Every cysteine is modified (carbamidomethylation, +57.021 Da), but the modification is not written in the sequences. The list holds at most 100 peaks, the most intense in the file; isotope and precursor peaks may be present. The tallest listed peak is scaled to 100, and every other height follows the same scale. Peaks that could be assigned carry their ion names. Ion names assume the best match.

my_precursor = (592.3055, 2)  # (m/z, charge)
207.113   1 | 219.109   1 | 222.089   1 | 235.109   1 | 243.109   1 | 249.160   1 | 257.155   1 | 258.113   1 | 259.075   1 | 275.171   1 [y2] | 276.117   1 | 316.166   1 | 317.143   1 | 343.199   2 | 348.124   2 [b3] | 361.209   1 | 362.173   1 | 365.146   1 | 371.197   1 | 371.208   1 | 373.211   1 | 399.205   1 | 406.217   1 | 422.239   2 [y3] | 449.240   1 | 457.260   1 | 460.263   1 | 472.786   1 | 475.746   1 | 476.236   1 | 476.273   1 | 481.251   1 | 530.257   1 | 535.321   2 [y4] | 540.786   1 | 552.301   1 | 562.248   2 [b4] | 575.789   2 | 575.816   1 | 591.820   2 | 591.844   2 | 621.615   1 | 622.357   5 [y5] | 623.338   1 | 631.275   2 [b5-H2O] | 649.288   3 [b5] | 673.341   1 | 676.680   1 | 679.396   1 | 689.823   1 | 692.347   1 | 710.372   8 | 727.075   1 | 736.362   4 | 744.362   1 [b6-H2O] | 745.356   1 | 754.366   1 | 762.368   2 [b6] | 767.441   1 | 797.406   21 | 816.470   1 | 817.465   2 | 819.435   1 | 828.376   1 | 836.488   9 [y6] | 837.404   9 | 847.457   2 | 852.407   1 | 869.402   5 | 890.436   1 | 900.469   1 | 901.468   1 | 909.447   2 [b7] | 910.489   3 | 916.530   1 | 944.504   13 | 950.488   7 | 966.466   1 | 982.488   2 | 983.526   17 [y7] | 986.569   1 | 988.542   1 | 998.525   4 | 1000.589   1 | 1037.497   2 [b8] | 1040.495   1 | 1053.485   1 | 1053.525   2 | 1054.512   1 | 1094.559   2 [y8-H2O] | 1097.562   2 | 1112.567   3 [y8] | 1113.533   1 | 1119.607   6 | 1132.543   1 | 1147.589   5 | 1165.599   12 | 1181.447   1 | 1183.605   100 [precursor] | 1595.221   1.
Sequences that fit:
  AEM[Oxidation]K[hydroxyisobutyryl]SIFQK (confidence 90%)
PTMs: oxidation on M3 and hydroxyisobutyrylation on K4
Elemental formula: C52H86N12O17S
Matched intensity: 49%
Bond coverage: 8 of 8
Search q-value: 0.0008
Source protein: Protein S100-G (S100g, P97816)
Position in protein: 8-16
Protein's organism: Mus musculus
Termini: one end was not made by the enzyme
Order taken from the database: none

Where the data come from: Sample source (organism): Mus musculus. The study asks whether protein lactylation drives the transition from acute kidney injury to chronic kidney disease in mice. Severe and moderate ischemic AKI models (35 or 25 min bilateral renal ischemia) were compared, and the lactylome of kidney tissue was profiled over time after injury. Sample conditions: material: kidney. Digestion of the proteins employed trypsin. Spectra from timsTOF Pro. Fragments with a clear isotope pattern were recalculated as singly charged ions.